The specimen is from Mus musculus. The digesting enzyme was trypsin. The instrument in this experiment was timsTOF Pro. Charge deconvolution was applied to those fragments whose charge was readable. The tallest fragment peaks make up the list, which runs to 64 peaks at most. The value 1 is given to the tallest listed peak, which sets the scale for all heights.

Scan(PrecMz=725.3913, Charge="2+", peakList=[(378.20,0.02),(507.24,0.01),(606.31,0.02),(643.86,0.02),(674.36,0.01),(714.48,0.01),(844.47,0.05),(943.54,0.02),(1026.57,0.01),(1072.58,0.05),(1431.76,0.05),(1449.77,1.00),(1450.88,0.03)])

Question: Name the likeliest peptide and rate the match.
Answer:
- YK(+86.04)EVGIHLNYK (0.90)

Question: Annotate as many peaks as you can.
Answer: 378.20 -> b(2), 507.24 -> b(3), 606.31 -> b(4), 643.86 -> y(10)(2+), 674.36 -> y(5), 844.47 -> y(7), 943.54 -> y(8), 1026.57 -> b(8), 1072.58 -> y(9), 1449.77 -> p